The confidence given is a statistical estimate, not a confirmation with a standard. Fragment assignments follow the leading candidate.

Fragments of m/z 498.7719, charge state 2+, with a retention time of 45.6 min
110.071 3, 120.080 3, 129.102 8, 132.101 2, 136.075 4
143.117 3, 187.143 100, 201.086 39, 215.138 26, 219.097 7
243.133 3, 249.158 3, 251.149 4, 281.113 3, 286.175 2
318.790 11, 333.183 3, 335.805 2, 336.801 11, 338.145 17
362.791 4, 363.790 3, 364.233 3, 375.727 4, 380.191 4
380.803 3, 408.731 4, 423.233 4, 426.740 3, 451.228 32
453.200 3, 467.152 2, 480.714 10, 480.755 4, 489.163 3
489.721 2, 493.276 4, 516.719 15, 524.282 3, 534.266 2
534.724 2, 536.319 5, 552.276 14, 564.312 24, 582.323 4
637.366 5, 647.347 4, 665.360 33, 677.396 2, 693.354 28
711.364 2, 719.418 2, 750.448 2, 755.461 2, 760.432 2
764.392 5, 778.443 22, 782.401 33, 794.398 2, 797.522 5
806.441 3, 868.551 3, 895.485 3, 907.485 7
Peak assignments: 219.097 is y2, 582.323 is y5, 711.364 is y6, 782.401 is y7, 895.485 is y8, 215.138 is b2, 286.175 is b3, 552.276 is b5, 665.360 is b6, 333.183 is b6 2+, 778.443 is b7, 907.485 is b8, 201.086 is y2-H2O, 564.312 is y5-H2O, 693.354 is y6-H2O, 764.392 is y7-H2O, 534.266 is b5-H2O, 647.347 is b6-H2O, 760.432 is b7-H2O, 187.143 is a2, 524.282 is a5, 637.366 is a6, 750.448 is a7, 243.133 is internal-IE, 251.149 is internal-HI, 338.145 is internal-AEH, 364.233 is internal-HII, 380.191 is internal-EHI, 451.228 is internal-LAEH, 493.276 is internal-EHII, 110.071 is imm(H)
Ranked matches:
1. TLAEHIIEA (very high, 99%)
Modifications: none
Error: +0.5 ppm
Intensity explained: 76%
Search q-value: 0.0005
Source protein: Calmodulin-binding transcription activator 1 (CAMTA1, Q9Y6Y1)
Protein's organism: Homo sapiens
Neutral mass: 995.529 Da
Order not shown by the fragments: none

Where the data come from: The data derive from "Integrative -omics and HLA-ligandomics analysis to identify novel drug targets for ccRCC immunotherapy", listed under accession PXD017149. Sample: Homo sapiens. Recorded for this sample: material: tumor tissue; clinical group: clear cell renal cell carcinoma; extract: HLA class I peptides (W6/32 immunoprecipitation). Digestion protocol: none (no protease). The peptide ions were fragmented by HCD; the mass spectrometer was LTQ Orbitrap.